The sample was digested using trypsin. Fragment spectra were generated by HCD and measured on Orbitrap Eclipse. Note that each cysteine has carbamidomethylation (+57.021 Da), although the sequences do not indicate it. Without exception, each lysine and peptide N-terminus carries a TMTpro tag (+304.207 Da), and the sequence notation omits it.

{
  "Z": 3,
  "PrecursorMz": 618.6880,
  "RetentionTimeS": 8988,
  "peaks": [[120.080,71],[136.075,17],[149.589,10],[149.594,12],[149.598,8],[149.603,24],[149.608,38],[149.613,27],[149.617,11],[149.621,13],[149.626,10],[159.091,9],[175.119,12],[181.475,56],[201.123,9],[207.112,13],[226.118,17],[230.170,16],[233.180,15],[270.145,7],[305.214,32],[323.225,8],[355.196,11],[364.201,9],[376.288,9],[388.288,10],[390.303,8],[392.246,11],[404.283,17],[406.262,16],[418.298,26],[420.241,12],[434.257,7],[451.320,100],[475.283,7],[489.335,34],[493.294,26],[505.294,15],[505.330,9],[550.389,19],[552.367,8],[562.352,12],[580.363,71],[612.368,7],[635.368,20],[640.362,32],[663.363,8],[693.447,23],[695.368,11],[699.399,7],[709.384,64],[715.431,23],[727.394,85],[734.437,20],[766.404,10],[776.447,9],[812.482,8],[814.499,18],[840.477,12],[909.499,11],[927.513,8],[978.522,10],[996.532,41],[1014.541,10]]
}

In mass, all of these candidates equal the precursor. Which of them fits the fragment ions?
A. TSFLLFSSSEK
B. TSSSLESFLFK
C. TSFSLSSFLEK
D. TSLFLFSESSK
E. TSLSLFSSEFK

C, sequence TSFSLSSFLEK.

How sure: high
What each peak is: 451.320 -> y1, 580.363 -> y2, 693.447 -> y3, 406.262 -> b1, 493.294 -> b2, 640.362 -> b3, 727.394 -> b4, 840.477 -> b5, 927.513 -> b6, 1014.541 -> b7, 562.352 -> y2-H2O, 475.283 -> b2-H2O, 709.384 -> b4-H2O, 909.499 -> b6-H2O, 996.532 -> b7-H2O, 612.368 -> a3, 699.399 -> a4, 812.482 -> a5, 201.123 -> internal-SL, 120.080 -> imm(F), 305.214 -> cleaved tag